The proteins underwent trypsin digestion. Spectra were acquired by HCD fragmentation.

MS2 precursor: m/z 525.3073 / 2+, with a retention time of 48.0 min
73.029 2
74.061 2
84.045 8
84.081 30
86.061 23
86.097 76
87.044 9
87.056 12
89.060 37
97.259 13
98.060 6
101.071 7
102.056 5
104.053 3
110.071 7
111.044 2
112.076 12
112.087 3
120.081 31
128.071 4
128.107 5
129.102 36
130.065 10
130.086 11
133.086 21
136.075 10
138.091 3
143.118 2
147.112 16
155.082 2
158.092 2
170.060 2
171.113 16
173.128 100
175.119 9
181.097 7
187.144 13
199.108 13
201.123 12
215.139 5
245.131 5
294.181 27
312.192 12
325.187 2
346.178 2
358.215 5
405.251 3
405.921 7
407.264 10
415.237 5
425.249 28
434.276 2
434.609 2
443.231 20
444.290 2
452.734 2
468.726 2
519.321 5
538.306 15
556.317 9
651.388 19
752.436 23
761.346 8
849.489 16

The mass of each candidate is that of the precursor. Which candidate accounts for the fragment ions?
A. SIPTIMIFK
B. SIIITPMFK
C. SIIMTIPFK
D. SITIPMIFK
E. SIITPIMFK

Answer: A, SIPTIMIFK.

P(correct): 0.99
Peak identities: 173.128 is a2+; 86.097 is immonium L/I; 129.102 is y1-H2O+; 120.081 is immonium F; 84.081 is immonium K-NH3; 425.249 is y7++; 294.181 is y2+; 752.436 is y6+; 443.231 is internal-PTIM; 651.388 is y5+; 171.113 is internal-PT-CO; 147.112 is y1+; 849.489 is y7+; 538.306 is y4+; 187.144 is internal-TI-CO; 199.108 is internal-PT; 312.192 is internal-IPT; 201.123 is b2+; 130.086 is y1-NH3+; 407.264 is y3+; 556.317 is internal-PTIMI; 181.097 is internal-PT-H2O; 245.131 is internal-IM; 358.215 is internal-IMI; 215.139 is internal-TI; 104.053 is immonium M; 74.061 is immonium T; 346.178 is internal-TIM